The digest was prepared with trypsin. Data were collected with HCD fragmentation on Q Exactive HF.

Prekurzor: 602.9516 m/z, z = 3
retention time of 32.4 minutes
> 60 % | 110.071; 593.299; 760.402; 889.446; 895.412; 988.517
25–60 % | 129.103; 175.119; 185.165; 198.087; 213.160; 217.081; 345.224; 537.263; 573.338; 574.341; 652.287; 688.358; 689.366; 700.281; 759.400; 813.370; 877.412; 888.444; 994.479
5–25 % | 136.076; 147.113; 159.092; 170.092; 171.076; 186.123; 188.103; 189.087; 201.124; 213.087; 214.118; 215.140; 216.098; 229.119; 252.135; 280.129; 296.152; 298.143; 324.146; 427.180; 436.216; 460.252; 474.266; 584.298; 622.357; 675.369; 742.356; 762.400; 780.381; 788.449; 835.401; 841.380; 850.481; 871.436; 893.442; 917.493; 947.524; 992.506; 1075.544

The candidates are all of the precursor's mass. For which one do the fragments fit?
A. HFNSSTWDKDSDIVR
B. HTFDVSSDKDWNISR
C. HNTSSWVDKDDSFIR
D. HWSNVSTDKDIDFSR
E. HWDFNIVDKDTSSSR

Answer: E
Matched fragment ions of the b and y series: 2 for A, 3 for B, 2 for C, 4 for D and 12 for E.

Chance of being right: 99%
Ions assigned:
* 175.12 = y1
* 436.22 = y4
* 537.26 = y5
* 652.29 = y6
* 780.38 = y7
* 895.41 = y8
* 994.48 = y9
* 742.36 = y13^2
* 835.40 = y14^2
* 324.15 = b2
* 700.28 = b5
* 813.37 = b6
* 296.15 = a2
* 110.07 = immonium H
* 159.09 = immonium W